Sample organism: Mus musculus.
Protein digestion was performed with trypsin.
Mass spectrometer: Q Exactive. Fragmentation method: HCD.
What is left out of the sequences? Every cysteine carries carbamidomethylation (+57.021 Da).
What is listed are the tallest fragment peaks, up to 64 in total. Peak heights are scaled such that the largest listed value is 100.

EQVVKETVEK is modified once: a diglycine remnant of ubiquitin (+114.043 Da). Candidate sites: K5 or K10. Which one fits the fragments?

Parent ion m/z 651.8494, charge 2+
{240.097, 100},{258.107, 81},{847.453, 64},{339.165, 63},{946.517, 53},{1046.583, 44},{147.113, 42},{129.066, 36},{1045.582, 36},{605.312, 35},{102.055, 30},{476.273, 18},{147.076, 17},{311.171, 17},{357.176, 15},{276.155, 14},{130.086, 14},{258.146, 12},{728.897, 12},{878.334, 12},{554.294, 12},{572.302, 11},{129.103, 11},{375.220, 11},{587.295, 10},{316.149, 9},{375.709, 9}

Position of the modification: K5. Written out: EQVVK[GG]ETVEK. Putting the modification on K5 matches y(1) at 147.113, y(4) at 476.273 and y(5) at 605.312; putting it on K10 does not.

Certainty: 99%
What each peak is: 147.113 y(1); 276.155 y(2); 375.220 y(3); 476.273 y(4); 605.312 y(5); 847.453 y(6); 946.517 y(7); 1045.582 y(8); 258.107 b(2); 357.176 b(3); 129.103 y(1)-18; 130.086 y(1)-17; 258.146 y(2)-18; 587.295 y(5)-18; 240.097 b(2)-18; 339.165 b(3)-18; 102.055 a(1); 572.302 internal-VK[GG]ET; 1046.583 y(8)+i